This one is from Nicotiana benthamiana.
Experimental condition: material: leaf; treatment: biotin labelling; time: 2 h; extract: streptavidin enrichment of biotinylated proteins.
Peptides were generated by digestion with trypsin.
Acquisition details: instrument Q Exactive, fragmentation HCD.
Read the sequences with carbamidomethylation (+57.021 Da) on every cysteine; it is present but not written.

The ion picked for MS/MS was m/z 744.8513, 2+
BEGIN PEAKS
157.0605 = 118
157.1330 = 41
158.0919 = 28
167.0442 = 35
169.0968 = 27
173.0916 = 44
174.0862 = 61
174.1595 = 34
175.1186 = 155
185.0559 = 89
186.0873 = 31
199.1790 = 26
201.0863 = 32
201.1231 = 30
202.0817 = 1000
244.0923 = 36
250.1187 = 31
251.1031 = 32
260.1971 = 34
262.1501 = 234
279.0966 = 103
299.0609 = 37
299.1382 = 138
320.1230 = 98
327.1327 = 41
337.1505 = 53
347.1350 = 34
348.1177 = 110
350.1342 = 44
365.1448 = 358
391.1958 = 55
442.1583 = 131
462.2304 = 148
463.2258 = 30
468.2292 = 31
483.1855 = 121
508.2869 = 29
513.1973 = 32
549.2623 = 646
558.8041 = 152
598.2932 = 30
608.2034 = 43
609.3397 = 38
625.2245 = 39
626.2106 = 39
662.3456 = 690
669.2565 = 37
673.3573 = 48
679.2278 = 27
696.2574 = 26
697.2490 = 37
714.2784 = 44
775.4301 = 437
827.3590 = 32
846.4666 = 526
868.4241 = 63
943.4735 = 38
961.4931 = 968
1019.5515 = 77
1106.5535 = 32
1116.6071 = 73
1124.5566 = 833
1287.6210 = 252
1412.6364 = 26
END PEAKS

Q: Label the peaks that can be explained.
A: 175.12 y1 +R | 262.15 y2 +S | 391.20 y3 +E | 462.23 y4 +A | 549.26 y5 +S | 662.35 y6 +L | 775.43 y7 +L | 846.47 y8 +A | 961.49 y9 +D | 1124.56 y10 +Y | 1287.62 y11 +Y | 202.08 b2 +SN | 365.14 b3 +Y | 714.28 b6 +YDA | 827.36 b7 +L | 158.09 y1-NH3 | 1106.55 y10-H2O | 185.06 b2-NH3 | 347.14 b3-H2O | 348.12 b3-NH3 | 625.22 b5-H2O | 626.21 b5-NH3 | 696.26 b6-H2O | 697.25 b6-NH3 | 174.09 a2 | 337.15 a3 | 173.09 internal AE-CO | 201.09 internal AE | 201.12 internal LS | 251.10 internal YD-CO | 279.10 internal YD | 299.14 internal YY-CO | 327.13 internal YY | 350.13 internal YDA | 442.16 internal YYD | 513.20 internal YYDA

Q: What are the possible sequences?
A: SNYYDALLSAESR, confident

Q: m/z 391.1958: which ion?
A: At m/z 391.1958 the ion is y3, which denotes the last 3 residues (ESR), charge 1+.

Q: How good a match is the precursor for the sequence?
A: From the calculated m/z, 744.8519, an error of -0.8 ppm follows.